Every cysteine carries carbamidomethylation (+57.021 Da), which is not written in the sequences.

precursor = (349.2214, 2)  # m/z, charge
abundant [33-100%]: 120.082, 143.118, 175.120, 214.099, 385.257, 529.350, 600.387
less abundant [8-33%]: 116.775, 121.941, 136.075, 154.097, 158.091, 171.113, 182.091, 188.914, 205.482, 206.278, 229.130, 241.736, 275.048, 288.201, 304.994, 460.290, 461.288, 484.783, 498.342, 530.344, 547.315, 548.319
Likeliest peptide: AAGIPIR
Est. probability: 60%
Not ruled out: AAGIPLR 35%
The sequence fits with Ile and with Leu.
Measured neutral mass: 696.428 Da
Peak assignments for the first candidate: 158.09 is y1-NH3; 175.12 is y1; 182.09 is b3-H2O; 288.20 is y2; 385.26 is y3; 498.34 is y4

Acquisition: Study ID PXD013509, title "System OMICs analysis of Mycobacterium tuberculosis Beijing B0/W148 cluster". The sample was obtained from Mycobacterium tuberculosis. The peptides result from digestion with trypsin. Measurements were performed with Q Exactive as the instrument.